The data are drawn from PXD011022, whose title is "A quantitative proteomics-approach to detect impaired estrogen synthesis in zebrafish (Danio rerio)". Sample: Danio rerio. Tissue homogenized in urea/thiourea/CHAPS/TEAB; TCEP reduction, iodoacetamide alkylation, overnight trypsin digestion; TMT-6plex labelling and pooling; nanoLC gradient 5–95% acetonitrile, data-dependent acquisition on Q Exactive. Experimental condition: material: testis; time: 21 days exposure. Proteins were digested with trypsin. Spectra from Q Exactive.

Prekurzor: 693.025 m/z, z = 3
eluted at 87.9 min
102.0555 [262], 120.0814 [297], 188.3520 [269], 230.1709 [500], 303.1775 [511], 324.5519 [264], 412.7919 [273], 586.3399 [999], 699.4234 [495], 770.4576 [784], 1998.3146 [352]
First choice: [TMT6plex]-ENLLAVEENFSALDQR 90%
PTMs: a TMT 6/10/11-plex tag on the N-terminus; Formula: C87[13C]4H146N23[15N]O31; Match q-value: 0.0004; Species: Danio rerio; Measured neutral mass: 2076.053 Da; Residues whose order the peaks leave open: E1-L3, V6-D14, Q15-R16
Fragment matches:
ion	m/z
E immonium	102.0555
F immonium	120.0814
tag ion	230.1709
y2	303.1775
b3	586.3399
b4	699.4234
b5	770.4576